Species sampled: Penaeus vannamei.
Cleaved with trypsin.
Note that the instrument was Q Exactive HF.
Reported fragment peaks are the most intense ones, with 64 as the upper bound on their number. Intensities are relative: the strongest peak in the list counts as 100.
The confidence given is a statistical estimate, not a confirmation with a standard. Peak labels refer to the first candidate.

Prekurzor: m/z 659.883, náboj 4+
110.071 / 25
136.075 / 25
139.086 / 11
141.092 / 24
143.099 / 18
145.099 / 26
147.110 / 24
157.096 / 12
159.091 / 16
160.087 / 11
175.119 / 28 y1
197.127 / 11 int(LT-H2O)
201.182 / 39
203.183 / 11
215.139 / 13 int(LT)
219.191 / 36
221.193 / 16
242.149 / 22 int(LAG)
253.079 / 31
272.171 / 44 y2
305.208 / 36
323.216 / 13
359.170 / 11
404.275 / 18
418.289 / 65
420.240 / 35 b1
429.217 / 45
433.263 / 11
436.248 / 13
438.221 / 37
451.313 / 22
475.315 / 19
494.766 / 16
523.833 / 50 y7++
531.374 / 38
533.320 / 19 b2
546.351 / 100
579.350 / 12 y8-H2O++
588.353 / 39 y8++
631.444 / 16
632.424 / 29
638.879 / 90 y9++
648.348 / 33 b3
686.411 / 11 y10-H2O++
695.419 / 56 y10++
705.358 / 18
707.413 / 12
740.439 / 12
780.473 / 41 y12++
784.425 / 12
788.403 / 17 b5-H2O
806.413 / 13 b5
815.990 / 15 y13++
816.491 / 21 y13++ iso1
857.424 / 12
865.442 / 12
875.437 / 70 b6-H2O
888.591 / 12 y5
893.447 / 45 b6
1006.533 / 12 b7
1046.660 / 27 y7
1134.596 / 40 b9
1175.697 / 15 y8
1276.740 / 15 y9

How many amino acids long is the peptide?
Length: 20 residues.

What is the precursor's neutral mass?
Multiplying (m/z − 1.00728) by 4 gives a neutral mass of 2635.503 Da.

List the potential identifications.
1) (itraq8)-DLDGTSLAGLLTEGTALK(itraq8)PR - 0.99